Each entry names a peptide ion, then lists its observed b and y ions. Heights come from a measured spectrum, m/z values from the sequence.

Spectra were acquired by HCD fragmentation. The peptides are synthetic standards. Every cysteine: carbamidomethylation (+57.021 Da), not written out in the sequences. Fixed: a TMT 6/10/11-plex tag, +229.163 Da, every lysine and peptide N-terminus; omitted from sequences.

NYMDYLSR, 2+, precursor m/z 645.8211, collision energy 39
175.119	50	y1
262.151	9	y2
344.213	28	b1
375.235	6	y3
507.276	25	b2
538.298	96	y4
638.317	12	b3
653.325	6	y5
753.344	100	b4
784.366	6	y6
916.407	29	b5
947.429	8	y7
1029.491	7	b6
1116.523	7	b7

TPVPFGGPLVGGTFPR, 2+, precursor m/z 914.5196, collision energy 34
175.119	3	y1
272.172	7	y2
331.218	100	b1
419.240	3	y3
428.271	2	b2
527.339	50	b3
577.309	2	y5
634.331	10	y6
651.354	22	y13^2
700.888	1	y14^2
733.399	2	y7
749.414	4	y15^2
771.460	3	b5
828.482	2	b6
885.503	5	b7
943.536	5	y9
1000.557	3	y10
1057.579	8	y11
1095.640	2	b9
1194.708	2	b10
1204.647	3	y12
1301.700	32	y13
1400.769	1	y14
1497.821	23	y15

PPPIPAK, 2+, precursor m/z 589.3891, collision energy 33
327.223	15	b1
376.276	20	y1
424.276	5	b2
426.281	12	y6^2
447.313	2	y2
544.366	96	y3
634.413	37	b4
657.450	5	y4
754.502	27	y5
802.502	5	b6
851.555	100	y6

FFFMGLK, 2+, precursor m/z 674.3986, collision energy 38
376.276	75	y1
377.239	100	b1
489.360	19	y2
524.307	65	b2
546.381	71	y3
671.375	53	b3
677.422	48	y4
802.416	23	b4
824.490	38	y5
859.437	22	b5
971.559	35	y6

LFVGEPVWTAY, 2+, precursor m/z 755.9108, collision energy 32
182.081	9	y1
253.118	5	y2
343.254	4	b1
354.166	3	y3
490.323	7	b2
540.245	2	y4
589.391	16	b3
646.413	10	b4
736.366	1	y6
775.455	100	b5
872.508	11	b6
971.576	86	b7
1157.656	8	b8
1258.703	2	b9